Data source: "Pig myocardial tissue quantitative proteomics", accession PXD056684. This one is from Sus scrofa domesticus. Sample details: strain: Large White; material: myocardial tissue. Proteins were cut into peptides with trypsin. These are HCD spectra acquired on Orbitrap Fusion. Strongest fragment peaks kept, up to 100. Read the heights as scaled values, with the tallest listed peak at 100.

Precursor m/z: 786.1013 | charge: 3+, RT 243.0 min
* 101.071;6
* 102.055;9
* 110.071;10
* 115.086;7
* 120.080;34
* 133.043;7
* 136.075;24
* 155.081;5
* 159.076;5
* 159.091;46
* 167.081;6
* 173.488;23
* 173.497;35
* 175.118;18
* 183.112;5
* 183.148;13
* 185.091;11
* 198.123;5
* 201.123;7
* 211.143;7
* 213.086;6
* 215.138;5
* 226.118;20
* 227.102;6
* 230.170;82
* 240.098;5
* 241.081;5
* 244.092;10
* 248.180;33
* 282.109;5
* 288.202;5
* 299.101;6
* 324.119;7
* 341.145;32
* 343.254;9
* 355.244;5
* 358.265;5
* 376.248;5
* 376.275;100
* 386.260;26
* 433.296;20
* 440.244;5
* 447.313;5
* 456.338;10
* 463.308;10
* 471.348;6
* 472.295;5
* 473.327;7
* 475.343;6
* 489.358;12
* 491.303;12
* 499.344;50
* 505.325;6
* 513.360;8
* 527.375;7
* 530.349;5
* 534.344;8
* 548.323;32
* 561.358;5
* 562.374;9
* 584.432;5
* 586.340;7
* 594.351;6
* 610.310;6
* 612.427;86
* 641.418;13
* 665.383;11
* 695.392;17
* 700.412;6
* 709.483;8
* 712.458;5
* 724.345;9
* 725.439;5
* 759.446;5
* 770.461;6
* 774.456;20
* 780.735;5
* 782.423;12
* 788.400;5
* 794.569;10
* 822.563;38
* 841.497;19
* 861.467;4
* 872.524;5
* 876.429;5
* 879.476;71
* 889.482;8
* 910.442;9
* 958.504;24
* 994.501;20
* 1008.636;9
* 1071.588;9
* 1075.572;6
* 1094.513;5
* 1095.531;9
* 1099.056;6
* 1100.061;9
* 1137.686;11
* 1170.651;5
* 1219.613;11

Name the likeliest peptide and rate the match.
- [TMT6plex]-GVILPIWEPQDPSFGDK[TMT6plex], 99%

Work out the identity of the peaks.
y1 = 376.275 | y2 = 491.303 | y3 = 548.323 | y4 = 695.392 | y5 = 782.423 | y6 = 879.476 | y6^2 = 440.244 | y7 = 994.501 | y9 = 1219.613 | y9^2 = 610.310 | b2 = 386.260 | b3 = 499.344 | b4 = 612.427 | b5 = 709.483 | b6 = 822.563 | b7 = 1008.636 | b8 = 1137.686 | y6-18 = 861.467 | a2 = 358.265 | a3 = 471.348 | a4 = 584.432 | a6 = 794.569 | internal-PS-18 = 167.081 | internal-LP-28 = 183.148 | internal-PS = 185.091 | internal-PQ-28 = 198.123 | internal-LP = 211.143 | internal-DP = 213.086 | internal-PQ = 226.118 | internal-EP = 227.102 | internal-QD = 244.092 | internal-PQD = 341.145 | imm(Q) = 101.071 | imm(E) = 102.055 | imm(F) = 120.080 | imm(W) = 159.091 | intact tag = 230.170

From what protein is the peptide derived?
Sodium/calcium exchanger 1 (SLC8A1, A0A0B8RS96), residues 60 to 76.

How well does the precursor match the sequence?
The theoretical m/z is 786.1033, which gives an error of -2.5 ppm.

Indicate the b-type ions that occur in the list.
b2, b3, b4, b5, b6, b7 and b8.

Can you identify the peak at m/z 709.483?
m/z 709.483 is labelled b5, which refers to the first 5 residues (GVILP), charge 1+.